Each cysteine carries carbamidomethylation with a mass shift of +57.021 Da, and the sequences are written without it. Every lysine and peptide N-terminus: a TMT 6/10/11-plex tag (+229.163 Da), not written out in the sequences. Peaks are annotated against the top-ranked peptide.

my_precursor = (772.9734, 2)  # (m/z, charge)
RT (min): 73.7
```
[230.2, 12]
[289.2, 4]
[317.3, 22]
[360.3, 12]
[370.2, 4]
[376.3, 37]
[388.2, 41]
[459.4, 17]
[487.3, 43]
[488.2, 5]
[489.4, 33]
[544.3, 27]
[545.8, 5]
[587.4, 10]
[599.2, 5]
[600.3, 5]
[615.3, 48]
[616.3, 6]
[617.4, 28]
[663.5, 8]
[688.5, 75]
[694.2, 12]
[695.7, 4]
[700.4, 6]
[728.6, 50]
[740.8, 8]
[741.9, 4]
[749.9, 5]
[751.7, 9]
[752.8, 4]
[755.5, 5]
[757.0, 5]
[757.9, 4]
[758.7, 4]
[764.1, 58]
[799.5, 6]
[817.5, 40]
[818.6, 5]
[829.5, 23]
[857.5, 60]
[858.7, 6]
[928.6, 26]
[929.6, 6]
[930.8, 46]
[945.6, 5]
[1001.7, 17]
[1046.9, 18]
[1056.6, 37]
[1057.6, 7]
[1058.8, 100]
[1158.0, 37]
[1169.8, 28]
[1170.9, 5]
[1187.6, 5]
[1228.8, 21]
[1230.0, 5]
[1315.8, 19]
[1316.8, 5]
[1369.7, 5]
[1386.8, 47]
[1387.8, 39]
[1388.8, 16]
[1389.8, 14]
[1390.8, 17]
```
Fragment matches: a1 (289.2) | b1 (317.3) | a2 (360.3) | b2-H2O (370.2) | y1 (376.3) | b2 (388.2) | a3 (459.4) | b3 (487.3) | b3 isotope (488.2) | y2 (489.4) | b4 (544.3) | a5 (587.4) | b5 (615.3) | b5 isotope (616.3) | y3 (617.4) | y4 (688.5) | a6 (700.4) | b6 (728.6) | precursor-H2O 2+ (764.1) | y5-H2O (799.5) | y5 (817.5) | y5 isotope (818.6) | a7 (829.5) | b7 (857.5) | b7 isotope (858.7) | b8 (928.6) | b8 isotope (929.6) | y6 (930.8) | y7 (1001.7) | b9 (1056.6) | b9 isotope (1057.6) | y8 (1058.8) | b10 (1169.8) | b10 isotope (1170.9) | y10 (1228.8)
Top hit: SAVGALEAQLK (99%)
Modified residues: only the fixed ones
Molecular formula: C63[13C]8H123N15[15N]2O20
Theoretical neutral mass: 1543.9339 Da
Mass error: -1.1 ppm
Bonds covered: 10 of 10
From protein: Cathepsin S (CTSS, P25774)
Protein's organism: Homo sapiens
Termini: one end was not made by the enzyme

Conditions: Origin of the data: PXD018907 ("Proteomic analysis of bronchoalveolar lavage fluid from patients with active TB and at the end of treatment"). The sample analysed here came from Homo sapiens. Conditions of this sample: material: bronchoalveolar lavage fluid supernatant; mixed groups: active TB pretreatment and end of treatment in one TMT set; extract: albumin and IgG depleted, C18 StageTip fractionated peptides; fraction: fraction 6. Proteins were subjected to digestion with trypsin. Acquisition details: instrument Orbitrap Fusion Lumos, fragmentation CID. Low-resolution MS/MS; allow 0.5 m/z on fragment masses.